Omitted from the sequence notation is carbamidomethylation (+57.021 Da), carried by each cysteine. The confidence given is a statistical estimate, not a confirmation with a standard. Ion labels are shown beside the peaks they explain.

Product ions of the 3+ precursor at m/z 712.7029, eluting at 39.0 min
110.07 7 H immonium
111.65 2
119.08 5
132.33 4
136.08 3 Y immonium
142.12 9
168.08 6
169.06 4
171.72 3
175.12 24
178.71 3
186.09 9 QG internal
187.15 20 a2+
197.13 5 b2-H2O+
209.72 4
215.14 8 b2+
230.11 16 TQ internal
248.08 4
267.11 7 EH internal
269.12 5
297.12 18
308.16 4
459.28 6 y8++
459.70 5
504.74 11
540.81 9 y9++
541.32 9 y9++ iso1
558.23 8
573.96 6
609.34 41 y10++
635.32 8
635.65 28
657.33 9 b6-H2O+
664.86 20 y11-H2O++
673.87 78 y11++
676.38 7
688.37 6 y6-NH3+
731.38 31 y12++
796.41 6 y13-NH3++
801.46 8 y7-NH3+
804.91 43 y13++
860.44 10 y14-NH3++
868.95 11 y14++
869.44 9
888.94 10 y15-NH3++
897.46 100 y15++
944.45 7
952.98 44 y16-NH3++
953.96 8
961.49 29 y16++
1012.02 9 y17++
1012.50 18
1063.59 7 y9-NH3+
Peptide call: ITQGQFDEHYVLSSRVRT [confident, 99%]
Formula: C93H146N28O30; Bond coverage: 10 of 17; Protein match: Creatine kinase S-type, mitochondrial (CKMT2, P17540); Observed mass: 2135.087 Da

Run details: The sample originates from Homo sapiens. The fragments were produced by HCD.